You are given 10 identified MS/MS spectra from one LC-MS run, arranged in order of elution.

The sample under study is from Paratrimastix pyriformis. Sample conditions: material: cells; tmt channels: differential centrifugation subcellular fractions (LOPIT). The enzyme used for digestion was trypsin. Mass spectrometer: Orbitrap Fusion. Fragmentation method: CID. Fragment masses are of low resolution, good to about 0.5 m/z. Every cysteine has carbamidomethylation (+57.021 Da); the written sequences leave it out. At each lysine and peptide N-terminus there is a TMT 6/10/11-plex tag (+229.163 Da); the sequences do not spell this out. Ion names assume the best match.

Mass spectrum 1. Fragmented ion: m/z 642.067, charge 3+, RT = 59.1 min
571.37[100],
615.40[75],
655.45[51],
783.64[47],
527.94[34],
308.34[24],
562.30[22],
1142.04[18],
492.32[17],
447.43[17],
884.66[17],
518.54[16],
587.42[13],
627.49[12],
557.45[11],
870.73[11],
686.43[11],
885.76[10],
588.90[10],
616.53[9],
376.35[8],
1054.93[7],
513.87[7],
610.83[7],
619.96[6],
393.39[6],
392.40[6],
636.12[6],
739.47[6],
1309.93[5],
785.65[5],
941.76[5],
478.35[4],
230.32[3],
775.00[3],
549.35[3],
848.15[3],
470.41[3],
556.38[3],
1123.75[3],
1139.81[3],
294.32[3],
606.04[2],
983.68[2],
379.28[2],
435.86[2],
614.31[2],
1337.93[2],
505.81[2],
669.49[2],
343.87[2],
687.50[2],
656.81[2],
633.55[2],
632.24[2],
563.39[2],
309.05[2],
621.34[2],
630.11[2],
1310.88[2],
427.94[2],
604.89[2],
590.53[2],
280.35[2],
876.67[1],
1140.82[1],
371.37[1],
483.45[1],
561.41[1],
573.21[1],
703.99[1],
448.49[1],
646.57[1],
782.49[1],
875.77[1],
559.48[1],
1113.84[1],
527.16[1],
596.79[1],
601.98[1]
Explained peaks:
mz,ion
294.32,b1^2
308.34,y4^2
376.35,y1
392.40,y6^2
393.39,b3^2
435.86,y7^2
447.43,y2
448.49,y2 M+1
492.32,b5^2
518.54,y3
527.94,b6^2
562.30,b7-H2O^2 or y10-NH3^2
571.37,b7^2
587.42,b1
615.40,y4
616.53,y4 M+1
619.96,b8^2
655.45,b9^2
686.43,y5
687.50,y5 M+1
739.47,b11^2
775.00,b12^2
783.64,y6
785.65,b3
870.73,y7
941.76,y8
983.68,b5
1054.93,b6
1123.75,b7-H2O
1139.81,y10
1140.82,y10 M+1
1142.04,b7
1309.93,b9
1310.88,b9 M+1
1337.93,y12
Match: KPTPTASPAPAAK (confident)
Modified residues: only the fixed ones; Chemical formula: C79[13C]12H153N18[15N]3O23; Matched intensity: 79%; Bonds covered: 10 of 12

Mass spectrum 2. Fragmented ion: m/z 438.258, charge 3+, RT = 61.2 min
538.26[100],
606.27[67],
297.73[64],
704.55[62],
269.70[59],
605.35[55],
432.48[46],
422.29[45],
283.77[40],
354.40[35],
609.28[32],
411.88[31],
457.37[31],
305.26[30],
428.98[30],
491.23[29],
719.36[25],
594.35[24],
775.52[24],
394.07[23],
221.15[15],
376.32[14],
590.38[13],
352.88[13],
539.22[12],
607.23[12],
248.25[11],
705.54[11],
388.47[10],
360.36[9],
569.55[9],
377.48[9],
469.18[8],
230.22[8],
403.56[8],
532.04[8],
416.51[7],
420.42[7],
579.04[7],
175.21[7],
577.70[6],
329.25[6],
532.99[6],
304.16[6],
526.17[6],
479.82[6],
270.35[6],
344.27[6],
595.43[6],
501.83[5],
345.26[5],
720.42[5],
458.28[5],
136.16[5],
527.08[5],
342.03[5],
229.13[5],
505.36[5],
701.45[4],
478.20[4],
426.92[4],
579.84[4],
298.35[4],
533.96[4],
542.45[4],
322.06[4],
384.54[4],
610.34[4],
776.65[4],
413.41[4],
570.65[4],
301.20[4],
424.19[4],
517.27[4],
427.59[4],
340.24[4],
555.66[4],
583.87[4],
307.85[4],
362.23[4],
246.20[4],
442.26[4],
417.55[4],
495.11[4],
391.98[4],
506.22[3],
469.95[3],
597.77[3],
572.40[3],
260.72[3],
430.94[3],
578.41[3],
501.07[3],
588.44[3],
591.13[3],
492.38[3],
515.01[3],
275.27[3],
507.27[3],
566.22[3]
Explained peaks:
mz,ion
297.73,b3^2
344.27,b1
354.40,b4^2
360.36,y4^2
376.32,y1
411.88,b5^2
428.98,y5^2
432.48,precursor-H2O^3
457.37,b2
458.28,b2 M+1
469.18,b6^2
491.23,y2
492.38,y2 M+1
594.35,b3
595.43,b3 M+1
606.27,y3
607.23,y3 M+1
719.36,y4
720.42,y4 M+1
Match: NLHLDDK (probable)
Modified residues: only the fixed ones; Chemical formula: C52[13C]8H99N13[15N]2O17; Matched intensity: 35%; Bonds covered: 6 of 6

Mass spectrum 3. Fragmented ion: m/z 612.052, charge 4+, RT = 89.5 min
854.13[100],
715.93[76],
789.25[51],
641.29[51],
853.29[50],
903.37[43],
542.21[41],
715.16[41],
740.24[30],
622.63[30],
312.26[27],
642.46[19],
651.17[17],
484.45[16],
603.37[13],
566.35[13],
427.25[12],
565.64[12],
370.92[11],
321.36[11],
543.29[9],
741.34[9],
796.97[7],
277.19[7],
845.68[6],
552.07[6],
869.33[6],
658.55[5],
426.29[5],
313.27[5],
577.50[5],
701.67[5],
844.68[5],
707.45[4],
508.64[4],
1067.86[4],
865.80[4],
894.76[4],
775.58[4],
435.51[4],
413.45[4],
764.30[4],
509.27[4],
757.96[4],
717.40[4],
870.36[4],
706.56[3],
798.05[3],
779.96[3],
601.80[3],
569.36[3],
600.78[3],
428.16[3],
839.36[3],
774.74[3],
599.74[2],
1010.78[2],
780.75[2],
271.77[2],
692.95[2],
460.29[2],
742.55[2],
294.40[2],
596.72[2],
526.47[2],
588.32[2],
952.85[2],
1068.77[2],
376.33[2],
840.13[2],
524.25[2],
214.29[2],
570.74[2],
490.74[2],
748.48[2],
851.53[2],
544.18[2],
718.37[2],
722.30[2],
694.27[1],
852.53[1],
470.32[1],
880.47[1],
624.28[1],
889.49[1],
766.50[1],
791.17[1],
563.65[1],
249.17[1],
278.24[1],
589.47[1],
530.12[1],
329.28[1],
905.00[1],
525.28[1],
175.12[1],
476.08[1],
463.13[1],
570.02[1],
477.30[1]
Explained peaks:
mz,ion
312.26,y2
321.36,y5^2
370.92,y6^2
427.25,y3
428.16,y3 M+1
460.29,b2
484.45,b6^2
542.21,y4
543.29,y4 M+1
565.64,b7^2
588.32,b3
601.80,y10^2
622.63,b8^2
641.29,y5
642.46,y5 M+1
651.17,b9^2
658.55,y11^2
715.16,b10^2
740.24,y6 or y12^2
789.25,b11^2
796.97,y13^2
853.29,b5 or b12^2
869.33,y7
870.36,y7 M+1
903.37,b13^2
Match: VMQQHNYIGEFEVVDDHR (confident)
Modified residues: only the fixed ones; Chemical formula: C104[13C]4H162N29[15N]O33S; Matched intensity: 56%; Bonds covered: 14 of 17

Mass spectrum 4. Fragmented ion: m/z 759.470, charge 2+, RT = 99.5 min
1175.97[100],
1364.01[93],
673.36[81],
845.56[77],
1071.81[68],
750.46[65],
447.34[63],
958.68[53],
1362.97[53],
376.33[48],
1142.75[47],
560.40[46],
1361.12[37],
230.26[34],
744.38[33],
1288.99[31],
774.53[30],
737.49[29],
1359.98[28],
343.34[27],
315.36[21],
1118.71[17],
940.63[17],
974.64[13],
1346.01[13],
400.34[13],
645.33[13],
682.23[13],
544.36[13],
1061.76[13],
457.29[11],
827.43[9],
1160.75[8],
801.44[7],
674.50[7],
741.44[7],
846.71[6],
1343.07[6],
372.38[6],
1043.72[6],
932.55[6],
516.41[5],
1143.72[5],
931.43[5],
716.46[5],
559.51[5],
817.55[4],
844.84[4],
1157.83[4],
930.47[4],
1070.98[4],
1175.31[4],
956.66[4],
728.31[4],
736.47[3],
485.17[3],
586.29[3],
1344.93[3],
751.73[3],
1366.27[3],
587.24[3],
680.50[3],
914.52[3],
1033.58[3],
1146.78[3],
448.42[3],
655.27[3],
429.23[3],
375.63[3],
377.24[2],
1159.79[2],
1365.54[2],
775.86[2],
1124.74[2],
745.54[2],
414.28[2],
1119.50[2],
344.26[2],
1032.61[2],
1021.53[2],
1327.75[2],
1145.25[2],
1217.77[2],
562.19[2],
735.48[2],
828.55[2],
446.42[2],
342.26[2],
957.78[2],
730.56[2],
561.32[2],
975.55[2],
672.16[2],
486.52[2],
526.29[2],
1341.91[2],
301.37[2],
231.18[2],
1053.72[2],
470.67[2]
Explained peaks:
mz,ion
315.36,a1
343.34,b1
372.38,a2
376.33,y1
377.24,y1 M+1
400.34,b2
447.34,y2
448.42,y2 M+1
457.29,b3
516.41,a4
544.36,b4
560.40,y3
561.32,y3 M+1
645.33,a5
673.36,b5
674.50,b5 M+1
716.46,a6
744.38,b6
745.54,b6 M+1
750.46,precursor-H2O^2
774.53,y5
817.55,a7
827.43,b7-H2O
845.56,y6
846.71,y6 M+1
940.63,b8-H2O
956.66,y7-H2O
957.78,y7-H2O M+1
958.68,b8
974.64,y7
975.55,y7 M+1
1061.76,y8
1118.71,y9
1124.74,b10-H2O
1142.75,b10
1143.72,b10 M+1
Match: IGGSEATLLAK (confident)
Modified residues: only the fixed ones; Chemical formula: C62[13C]8H122N14[15N]2O20; Matched intensity: 54%; Bonds covered: 9 of 10

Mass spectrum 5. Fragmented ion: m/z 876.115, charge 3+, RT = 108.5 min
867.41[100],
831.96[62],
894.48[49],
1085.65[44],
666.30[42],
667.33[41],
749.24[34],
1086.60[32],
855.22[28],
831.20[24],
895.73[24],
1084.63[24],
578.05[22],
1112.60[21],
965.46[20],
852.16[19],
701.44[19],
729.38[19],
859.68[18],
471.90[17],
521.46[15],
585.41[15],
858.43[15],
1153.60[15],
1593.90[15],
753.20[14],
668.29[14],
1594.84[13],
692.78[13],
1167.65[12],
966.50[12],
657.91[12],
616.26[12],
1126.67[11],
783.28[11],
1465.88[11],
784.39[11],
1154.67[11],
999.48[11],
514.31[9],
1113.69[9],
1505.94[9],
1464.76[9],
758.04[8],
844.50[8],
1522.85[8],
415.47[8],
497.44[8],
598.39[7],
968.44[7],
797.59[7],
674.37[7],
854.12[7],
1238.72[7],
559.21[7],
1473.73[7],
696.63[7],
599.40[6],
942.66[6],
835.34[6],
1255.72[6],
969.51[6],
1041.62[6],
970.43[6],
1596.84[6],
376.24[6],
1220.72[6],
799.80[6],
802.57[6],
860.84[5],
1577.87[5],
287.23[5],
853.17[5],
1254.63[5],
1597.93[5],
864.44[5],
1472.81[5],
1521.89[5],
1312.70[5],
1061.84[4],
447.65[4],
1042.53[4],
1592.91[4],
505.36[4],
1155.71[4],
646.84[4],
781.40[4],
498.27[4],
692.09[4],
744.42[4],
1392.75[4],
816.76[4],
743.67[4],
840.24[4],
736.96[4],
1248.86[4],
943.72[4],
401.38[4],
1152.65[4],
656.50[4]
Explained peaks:
mz,ion
376.24,y1
415.47,b5^2
471.90,b6^2
505.36,y2
521.46,b7^2
578.05,b8^2
616.26,y3-H2O
657.91,b9^2
674.37,b4-H2O
701.44,b10^2
736.96,y10^2
749.24,b11-H2O^2
758.04,b11^2
797.59,y4
867.41,b13^2
894.48,y5
942.66,b6
943.72,b6 M+1
965.46,y6
966.50,y6 M+1
1041.62,b7
1042.53,b7 M+1
1112.60,y7
1113.69,y7 M+1
1312.70,y9
1472.81,y10
Match: DYPSHIVICSIM[Oxidation]APYEEK (confident)
Modified residues: oxidation on M12; Chemical formula: C112[13C]8H186N24[15N]2O35S2; Matched intensity: 33%; Bonds covered: 12 of 17

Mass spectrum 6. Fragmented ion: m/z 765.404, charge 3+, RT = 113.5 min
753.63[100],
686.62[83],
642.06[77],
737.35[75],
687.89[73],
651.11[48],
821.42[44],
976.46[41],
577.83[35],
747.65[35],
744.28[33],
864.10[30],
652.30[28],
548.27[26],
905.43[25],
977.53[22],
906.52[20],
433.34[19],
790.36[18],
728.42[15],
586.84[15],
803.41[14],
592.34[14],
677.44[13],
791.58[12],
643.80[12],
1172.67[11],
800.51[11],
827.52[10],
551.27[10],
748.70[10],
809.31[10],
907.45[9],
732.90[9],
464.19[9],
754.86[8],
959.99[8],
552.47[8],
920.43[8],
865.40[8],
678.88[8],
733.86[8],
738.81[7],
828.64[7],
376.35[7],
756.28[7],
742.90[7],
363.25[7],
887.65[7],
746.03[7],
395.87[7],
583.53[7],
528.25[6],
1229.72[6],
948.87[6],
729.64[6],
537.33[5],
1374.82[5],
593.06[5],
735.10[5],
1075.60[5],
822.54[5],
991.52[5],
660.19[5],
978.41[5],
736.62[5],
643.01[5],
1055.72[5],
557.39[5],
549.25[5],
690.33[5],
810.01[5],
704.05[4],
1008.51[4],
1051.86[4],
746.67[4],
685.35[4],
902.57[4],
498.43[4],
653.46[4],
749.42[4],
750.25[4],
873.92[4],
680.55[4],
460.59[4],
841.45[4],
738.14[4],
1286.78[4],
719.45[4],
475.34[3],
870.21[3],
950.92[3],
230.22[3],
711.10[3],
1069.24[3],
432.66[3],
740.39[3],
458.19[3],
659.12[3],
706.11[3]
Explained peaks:
mz,ion
376.35,y1
433.34,y2
537.33,b9^2
548.27,y3
549.25,y3 M+1
577.83,b10-H2O^2
586.84,b10^2
643.80,b11-H2O^2 or b11-NH3^2
677.44,y4
687.89,b12^2
690.33,y12^2
728.42,b13-H2O^2
737.35,b13^2
747.65,y13^2
800.51,b6
803.41,y6-H2O
809.31,b15^2
821.42,y6
822.54,y6 M+1
902.57,y7-H2O
920.43,y7
959.99,b18^2
991.52,y8
1172.67,b10
1374.82,b12
Match: TLDVAADGTVMAVGSEDGK (probable)
Modified residues: only the fixed ones; Chemical formula: C91[13C]8H166N22[15N]2O35S; Matched intensity: 35%; Bonds covered: 11 of 18

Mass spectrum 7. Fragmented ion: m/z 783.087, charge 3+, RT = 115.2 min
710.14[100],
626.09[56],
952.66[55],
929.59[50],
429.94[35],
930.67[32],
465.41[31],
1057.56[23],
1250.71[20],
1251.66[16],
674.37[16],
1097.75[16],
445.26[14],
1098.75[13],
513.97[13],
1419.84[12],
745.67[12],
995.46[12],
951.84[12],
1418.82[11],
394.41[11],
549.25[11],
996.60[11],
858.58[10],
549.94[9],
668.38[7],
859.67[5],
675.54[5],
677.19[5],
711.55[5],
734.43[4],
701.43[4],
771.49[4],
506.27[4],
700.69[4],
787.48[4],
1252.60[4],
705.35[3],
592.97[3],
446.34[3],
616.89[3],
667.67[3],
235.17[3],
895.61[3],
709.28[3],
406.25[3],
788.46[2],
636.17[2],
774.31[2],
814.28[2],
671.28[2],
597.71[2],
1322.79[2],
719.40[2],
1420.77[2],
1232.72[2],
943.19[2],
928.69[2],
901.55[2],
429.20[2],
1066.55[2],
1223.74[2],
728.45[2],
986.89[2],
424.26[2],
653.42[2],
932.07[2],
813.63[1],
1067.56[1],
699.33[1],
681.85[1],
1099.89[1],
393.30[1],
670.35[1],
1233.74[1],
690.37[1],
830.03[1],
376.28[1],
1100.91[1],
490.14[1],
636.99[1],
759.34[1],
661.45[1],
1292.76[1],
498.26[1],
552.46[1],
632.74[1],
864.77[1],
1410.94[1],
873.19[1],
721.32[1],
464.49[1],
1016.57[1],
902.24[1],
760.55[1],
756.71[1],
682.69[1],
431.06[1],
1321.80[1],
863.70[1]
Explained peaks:
mz,ion
235.17,y2
394.41,b5^2
429.94,b6^2
445.26,y4
446.34,y4 M+1
465.41,b7^2
506.27,b2
513.97,b8^2
616.89,y13-H2O^2
626.09,y13^2
674.37,b4
675.54,b4 M+1
677.19,b12^2
710.14,y15^2
745.67,y16^2
787.48,b5
858.58,b6
859.67,b6 M+1
929.59,b7
930.67,b7 M+1
951.84,b18^2
995.46,y10
1057.56,b20^2
1097.75,b9
1098.75,b9 M+1
1250.71,y13
1251.66,y13 M+1
1418.82,y15
1419.84,y15 M+1
Match: YIPALAAPAPSAPAHSGTPISE (confident)
Modified residues: only the fixed ones; Chemical formula: C104[13C]4H168N25[15N]O32; Matched intensity: 72%; Bonds covered: 10 of 21

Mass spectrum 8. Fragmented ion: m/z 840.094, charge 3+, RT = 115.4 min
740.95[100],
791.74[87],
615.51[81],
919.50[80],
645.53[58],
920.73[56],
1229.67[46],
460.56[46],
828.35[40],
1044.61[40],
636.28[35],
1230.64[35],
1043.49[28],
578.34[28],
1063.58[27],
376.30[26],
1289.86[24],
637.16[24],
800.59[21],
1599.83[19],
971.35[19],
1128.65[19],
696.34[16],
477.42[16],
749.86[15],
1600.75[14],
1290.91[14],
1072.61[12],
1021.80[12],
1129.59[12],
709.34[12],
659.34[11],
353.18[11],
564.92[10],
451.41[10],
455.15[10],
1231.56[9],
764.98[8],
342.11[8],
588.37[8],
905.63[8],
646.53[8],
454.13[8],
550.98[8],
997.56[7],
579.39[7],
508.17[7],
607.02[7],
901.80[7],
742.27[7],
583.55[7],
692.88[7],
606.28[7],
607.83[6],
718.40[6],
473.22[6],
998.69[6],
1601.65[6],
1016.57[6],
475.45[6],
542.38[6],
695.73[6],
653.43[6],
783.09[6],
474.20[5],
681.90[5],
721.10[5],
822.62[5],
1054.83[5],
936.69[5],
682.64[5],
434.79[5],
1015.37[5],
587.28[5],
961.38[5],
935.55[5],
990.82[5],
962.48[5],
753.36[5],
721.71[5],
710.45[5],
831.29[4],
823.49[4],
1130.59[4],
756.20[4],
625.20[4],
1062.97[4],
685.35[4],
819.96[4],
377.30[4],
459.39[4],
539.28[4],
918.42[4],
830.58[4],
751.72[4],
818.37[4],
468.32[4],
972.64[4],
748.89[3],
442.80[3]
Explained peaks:
mz,ion
376.30,y1
459.39,y2-H2O
460.56,y6^2
477.42,y2
564.92,b7^2
578.34,y3
579.39,y3 M+1
615.51,b8^2
645.53,y10^2
696.34,y11^2
709.34,y4
710.45,y4 M+1
753.36,b4
764.98,b11^2
791.74,b12-H2O^2
800.59,b12^2
822.62,y5
905.63,b14^2
919.50,y6
971.35,b15^2
972.64,y7-H2O
990.82,y7
997.56,b6-H2O
998.69,b6-H2O M+1
1021.80,b16^2
1128.65,b7
1129.59,b7 M+1
1229.67,b8
1230.64,b8 M+1
1289.86,y10
1290.91,y10 M+1
1599.83,b12
1600.75,b12 M+1
Match: M[Oxidation]TFQDM[Oxidation]ITPDSAPLMTTK (confident)
Modified residues: oxidation on M1 and oxidation on M6; Chemical formula: C103[13C]8H182N22[15N]2O35S3; Matched intensity: 52%; Bonds covered: 10 of 17

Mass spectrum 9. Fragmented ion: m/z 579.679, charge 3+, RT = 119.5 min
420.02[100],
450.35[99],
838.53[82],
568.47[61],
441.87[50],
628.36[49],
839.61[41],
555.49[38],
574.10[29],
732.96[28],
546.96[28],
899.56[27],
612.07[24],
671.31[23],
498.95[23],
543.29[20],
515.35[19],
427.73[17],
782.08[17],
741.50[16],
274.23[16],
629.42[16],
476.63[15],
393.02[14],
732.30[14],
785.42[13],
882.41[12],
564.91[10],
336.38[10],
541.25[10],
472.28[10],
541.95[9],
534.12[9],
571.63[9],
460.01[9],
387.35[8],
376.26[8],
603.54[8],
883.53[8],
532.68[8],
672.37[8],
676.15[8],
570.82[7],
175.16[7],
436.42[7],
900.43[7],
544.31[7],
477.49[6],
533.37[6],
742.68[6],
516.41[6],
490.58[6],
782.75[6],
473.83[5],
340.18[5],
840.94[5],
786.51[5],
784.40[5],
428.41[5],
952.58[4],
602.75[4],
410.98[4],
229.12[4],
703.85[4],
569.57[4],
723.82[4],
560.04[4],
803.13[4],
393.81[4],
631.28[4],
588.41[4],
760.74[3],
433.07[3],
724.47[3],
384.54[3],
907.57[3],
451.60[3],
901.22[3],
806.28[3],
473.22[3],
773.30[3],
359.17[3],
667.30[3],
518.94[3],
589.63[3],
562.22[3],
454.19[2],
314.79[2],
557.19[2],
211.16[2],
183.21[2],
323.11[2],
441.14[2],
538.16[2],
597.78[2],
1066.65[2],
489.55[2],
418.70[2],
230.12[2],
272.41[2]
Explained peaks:
mz,ion
175.16,y1
274.23,y2
336.38,b4^2
359.17,b1
387.35,y3
420.02,y7^2
450.35,b6^2
472.28,b2
473.22,b2 M+1
476.63,y8^2
498.95,b7^2
515.35,y4
516.41,y4 M+1
534.12,y9^2
543.29,b3
544.31,b3 M+1
555.49,b8^2
612.07,b9^2
628.36,y5
629.42,y5 M+1
671.31,b4
672.37,b4 M+1
732.30,b11^2
741.50,y6
742.68,y6 M+1
782.08,b12^2
785.42,b5
786.51,b5 M+1
838.53,y7
839.61,y7 M+1
882.41,b6-NH3
883.53,b6-NH3 M+1
899.56,b6
900.43,b6 M+1
952.58,y8
1066.65,y9
Match: EIAQNNPIIQLVR (confident)
Modified residues: only the fixed ones; Chemical formula: C74[13C]4H134N21[15N]O22; Matched intensity: 61%; Bonds covered: 12 of 12

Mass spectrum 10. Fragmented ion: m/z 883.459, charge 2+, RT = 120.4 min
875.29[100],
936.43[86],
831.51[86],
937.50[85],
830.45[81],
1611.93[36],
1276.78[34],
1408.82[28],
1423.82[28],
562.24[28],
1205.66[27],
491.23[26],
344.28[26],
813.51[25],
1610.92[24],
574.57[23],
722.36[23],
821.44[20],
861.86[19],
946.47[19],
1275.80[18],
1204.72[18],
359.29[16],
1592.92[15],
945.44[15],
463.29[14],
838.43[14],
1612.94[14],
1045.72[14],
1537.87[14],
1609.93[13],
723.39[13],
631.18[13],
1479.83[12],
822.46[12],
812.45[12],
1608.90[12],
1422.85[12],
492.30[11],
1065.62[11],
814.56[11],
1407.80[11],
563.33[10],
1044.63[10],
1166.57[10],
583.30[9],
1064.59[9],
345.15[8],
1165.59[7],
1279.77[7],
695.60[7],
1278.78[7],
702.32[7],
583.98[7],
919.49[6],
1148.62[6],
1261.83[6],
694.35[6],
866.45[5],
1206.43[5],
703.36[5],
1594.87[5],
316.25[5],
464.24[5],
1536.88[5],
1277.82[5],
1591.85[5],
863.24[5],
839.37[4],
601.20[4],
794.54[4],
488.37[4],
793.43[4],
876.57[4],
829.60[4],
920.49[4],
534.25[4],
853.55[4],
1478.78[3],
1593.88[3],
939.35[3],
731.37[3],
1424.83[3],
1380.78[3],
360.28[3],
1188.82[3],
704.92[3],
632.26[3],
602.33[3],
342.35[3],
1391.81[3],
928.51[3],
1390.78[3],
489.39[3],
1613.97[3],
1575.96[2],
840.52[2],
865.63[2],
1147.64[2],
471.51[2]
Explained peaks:
mz,ion
316.25,a1
342.35,y3-NH3
344.28,b1
359.29,y3
360.28,y3 M+1
463.29,a2
488.37,y4
491.23,b2
492.30,b2 M+1
534.25,a3
562.24,b3
563.33,b3 M+1
583.30,y5-H2O
601.20,y5
694.35,a4
702.32,y6
722.36,b4
723.39,b4 M+1
793.43,a5
812.45,y7-H2O
813.51,y7-NH3
814.56,y7-NH3 M+1
821.44,b5
822.46,b5 M+1
830.45,y7
875.29,precursor-NH3^2
919.49,b6-NH3
920.49,b6-NH3 M+1
928.51,y8-NH3
936.43,b6
945.44,y8
1044.63,y9
1064.59,b7
1147.64,b8-H2O
1148.62,b8-NH3
1165.59,b8
1204.72,y10
1275.80,y11
1278.78,b9
1390.78,b10-NH3
1391.81,b10-NH3 M+1
1407.80,b10
1422.85,y12
1478.78,b11
1591.85,b12
Match: NFACVDQTLEALR (confident)
Modified residues: only the fixed ones; Chemical formula: C73[13C]4H125N20[15N]O24S; Matched intensity: 51%; Bonds covered: 12 of 12